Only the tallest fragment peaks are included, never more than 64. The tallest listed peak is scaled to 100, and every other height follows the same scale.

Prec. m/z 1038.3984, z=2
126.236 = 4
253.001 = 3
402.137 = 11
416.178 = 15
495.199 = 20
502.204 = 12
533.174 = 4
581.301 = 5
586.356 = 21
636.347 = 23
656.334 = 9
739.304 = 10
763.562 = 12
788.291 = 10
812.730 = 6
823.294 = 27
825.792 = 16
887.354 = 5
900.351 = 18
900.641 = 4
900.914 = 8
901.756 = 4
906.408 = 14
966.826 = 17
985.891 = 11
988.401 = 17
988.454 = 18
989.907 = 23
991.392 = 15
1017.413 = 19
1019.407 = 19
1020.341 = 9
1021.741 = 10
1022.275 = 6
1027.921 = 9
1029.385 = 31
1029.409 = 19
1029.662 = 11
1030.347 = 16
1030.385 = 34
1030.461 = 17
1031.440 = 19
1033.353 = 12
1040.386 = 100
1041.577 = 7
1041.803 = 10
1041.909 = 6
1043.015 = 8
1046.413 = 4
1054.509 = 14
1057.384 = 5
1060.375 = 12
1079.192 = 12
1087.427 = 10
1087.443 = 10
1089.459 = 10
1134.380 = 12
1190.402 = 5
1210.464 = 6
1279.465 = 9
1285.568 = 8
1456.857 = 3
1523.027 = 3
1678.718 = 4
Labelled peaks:
m/z 1060.375: y7+
m/z 502.204: b4+
m/z 788.291: b7+ +GND
m/z 887.354: b8+ +V
m/z 1087.443: b10+ +EA
m/z 1029.385: precursor-H2O++
Suggested sequence: NYHSGNDVEAY(ph)EY(ph)LNK, highly likely
PTMs: phosphorylation on Y11 and phosphorylation on Y13
Theoretical neutral mass: 2074.7711 Da
Error: +5.4 ppm
Share of listed intensity explained: 9%
Bonds covered: 5 of 15
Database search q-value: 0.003
Source protein: NEDD8 ultimate buster 1 (NUB1, Q9Y5A7)
Precursor neutral mass: 2074.782 Da

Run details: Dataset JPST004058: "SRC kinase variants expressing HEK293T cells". In terms of species, the sample is from Homo sapiens. Recorded for this sample: strain: HEK293T; material: cell lysate; extract: TiO2 phosphopeptide enrichment. The proteins underwent trypsin digestion.